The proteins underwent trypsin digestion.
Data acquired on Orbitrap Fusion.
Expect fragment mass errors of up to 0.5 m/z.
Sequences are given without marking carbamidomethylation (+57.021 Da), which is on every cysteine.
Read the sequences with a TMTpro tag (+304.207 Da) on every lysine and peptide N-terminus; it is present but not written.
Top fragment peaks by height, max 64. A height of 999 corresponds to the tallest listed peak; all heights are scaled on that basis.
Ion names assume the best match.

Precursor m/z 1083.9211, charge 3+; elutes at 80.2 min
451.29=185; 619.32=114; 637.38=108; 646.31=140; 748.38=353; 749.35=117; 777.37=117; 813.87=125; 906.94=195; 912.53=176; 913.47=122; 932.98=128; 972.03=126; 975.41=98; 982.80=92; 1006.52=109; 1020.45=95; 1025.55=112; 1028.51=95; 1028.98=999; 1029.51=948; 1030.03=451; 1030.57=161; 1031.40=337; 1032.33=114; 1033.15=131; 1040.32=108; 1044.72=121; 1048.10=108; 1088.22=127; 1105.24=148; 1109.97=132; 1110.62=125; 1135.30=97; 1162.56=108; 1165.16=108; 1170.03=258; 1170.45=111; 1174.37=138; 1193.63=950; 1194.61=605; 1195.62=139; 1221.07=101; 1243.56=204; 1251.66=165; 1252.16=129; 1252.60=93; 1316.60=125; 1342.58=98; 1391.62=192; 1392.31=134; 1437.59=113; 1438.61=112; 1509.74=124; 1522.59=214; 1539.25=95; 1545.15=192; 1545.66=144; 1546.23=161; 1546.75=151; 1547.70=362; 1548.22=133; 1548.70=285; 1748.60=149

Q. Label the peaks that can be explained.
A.
451.29  y1 +K
637.38  y3 +SV
912.53  y5 +FQ
1025.55  y6 +L
1193.63  y8 +PA
777.37  y11++ +DED
1028.51  y13++ +KA
1109.97  y14++ +Y
1251.66  y17++ +PAD
1316.60  y18++ +E
619.32  b3 +SQV
748.38  b4 +E
1031.40  b7 +PAD
813.87  b9++ +YK
906.94  b11++ +AD
1029.51  b13++ +ED
1170.03  b16++ +PAL
749.35  b4 13C
913.47  y5 13C
1032.33  b7 13C

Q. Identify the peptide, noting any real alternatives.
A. SQVEPADYKADEDPALFQSVK (high, 99%)

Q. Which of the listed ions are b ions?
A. b3, b4, b7, b9, b11, b13 and b16.

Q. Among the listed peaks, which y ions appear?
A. y1, y3, y5, y6, y8, y11, y13, y14, y17 and y18.

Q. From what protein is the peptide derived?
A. Phosphatidylinositol transfer protein beta isoform (PITPNB, F7G7C4), residues 149 to 169; number of other genes with the same peptide: 1.

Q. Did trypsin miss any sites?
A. 1 left uncut: after K9.